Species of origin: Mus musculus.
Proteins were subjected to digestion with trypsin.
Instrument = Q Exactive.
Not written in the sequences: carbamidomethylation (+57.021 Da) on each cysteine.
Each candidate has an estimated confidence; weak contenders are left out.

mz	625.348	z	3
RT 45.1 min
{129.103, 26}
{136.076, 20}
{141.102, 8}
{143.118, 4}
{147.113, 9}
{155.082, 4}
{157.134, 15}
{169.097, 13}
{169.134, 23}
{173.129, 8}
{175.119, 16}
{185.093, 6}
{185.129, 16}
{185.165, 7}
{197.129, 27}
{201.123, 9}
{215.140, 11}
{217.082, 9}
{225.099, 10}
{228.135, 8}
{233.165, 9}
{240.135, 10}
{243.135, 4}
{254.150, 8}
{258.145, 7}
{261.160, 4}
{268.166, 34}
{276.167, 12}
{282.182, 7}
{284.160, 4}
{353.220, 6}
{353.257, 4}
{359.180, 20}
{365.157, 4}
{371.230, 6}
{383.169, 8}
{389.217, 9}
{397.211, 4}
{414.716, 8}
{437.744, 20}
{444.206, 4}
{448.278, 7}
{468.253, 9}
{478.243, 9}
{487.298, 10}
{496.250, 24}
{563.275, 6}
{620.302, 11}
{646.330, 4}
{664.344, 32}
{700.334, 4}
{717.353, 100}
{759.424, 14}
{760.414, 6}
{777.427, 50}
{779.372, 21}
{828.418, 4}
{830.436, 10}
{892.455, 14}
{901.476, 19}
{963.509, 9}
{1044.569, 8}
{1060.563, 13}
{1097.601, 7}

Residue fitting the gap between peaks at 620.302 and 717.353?
gap=97.051; residue=proline (P); residue mass=97.053

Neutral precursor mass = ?
The value is 1873.022 Da, the product of (m/z − 1.00728) and 3.

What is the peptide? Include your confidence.
1. SHSALPALPVAIPGSAETR [99%]

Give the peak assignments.
717.35 [y7]; 777.43 [b8]; 268.17 [int(PVA)]; 664.34 [b7]; 197.13 [int(PV)]; 496.25 [b5]; 169.13 [int(PV-CO)]; 359.18 [y7 2+]; 437.74 [b9 2+]; 901.48 [y9]; 185.13 [int(AL)]; 175.12 [y1]; 157.13 [int(AL-CO)]; 759.42 [b8-H2O]; 169.10 [int(PA)]; 276.17 [y2]; 620.30 [y6]; 830.44 [y8]; 225.10 [b2]; 389.22 [b8 2+]; 478.24 [b5-H2O]; 383.17 [b4]; 141.10 [int(PA-CO)]; 1097.60 [y11]; 282.18 [int(ALP)]; 353.22 [int(ALPA)]; 563.28 [y5]; 646.33 [b7-H2O]; 155.08 [int(PG)]; 365.16 [b4-H2O]; 700.33 [y7-NH3]

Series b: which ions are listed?
b2, b4, b5, b7, b8 and b9.